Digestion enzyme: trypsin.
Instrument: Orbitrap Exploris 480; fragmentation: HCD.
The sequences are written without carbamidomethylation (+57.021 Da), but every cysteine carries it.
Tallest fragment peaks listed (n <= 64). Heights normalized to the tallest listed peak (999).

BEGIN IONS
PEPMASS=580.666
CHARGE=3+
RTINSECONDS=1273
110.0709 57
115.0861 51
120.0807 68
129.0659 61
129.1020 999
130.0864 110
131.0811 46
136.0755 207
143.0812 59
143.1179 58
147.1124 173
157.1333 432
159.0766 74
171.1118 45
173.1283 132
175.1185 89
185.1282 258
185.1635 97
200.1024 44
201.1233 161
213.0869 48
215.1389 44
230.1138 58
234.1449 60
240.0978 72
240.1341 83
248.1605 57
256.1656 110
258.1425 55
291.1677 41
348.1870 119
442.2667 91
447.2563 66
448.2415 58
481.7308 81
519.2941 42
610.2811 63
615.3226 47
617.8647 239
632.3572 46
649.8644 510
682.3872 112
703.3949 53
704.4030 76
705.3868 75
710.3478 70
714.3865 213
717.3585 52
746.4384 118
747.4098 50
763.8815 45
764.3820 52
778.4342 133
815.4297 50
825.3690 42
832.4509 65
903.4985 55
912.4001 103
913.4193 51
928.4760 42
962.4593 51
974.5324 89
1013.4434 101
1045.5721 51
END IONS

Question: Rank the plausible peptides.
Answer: ALKEPARPM(ox)VAIVGGSK - confident, 99%

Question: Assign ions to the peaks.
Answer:
129.10  y1-H2O
130.09  y1-NH3
147.11  y1
157.13  a2
185.13  b2
234.14  y2
291.17  y3
348.19  y4
442.27  b4
447.26  y5
519.29  y15^3+
617.86  y13-CH4SO^2+
649.86  y13^2+
682.39  y14-CH4SO^2+
705.39  y14-H2O^2+
714.39  y14^2+
746.44  y15-CH4SO^2+
778.43  y15^2+
974.53  y10